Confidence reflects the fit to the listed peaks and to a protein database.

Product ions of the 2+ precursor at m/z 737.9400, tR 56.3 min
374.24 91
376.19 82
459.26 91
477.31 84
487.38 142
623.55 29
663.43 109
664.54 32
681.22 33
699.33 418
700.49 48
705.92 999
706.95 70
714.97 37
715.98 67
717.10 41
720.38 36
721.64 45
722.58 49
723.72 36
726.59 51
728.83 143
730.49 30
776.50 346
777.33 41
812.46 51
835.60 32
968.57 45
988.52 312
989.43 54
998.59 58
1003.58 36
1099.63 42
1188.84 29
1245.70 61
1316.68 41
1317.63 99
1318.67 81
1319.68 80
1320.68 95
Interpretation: (tmt)-GSLPDLWTK(tmt), 65%; or (tmt)-GSIPDLWTK(tmt), 35%
Leucine and isoleucine cannot be told apart here.
Observed mass: 1473.865 Da
Peak labels (top candidate): 374.24: b2, 376.19: y1, 459.26: a3 or y2-H2O, 477.31: y2, 487.38: b3, 663.43: y3, 664.54: y3 isotope, 699.33: b5, 700.49: b5 isotope, 728.83: precursor-H2O++, 776.50: y4, 777.33: y4 isotope, 812.46: b6, 988.52: y6, 989.43: y6 isotope, 998.59: b7, 1099.63: b8

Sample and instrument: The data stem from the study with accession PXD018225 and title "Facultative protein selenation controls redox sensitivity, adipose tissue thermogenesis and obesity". The sample material stems from Mus musculus. For digestion, trypsin was used. Spectra from LTQ Orbitrap Velos, fragmentation method CID. MS2 resolution: low (0.5 m/z tolerance).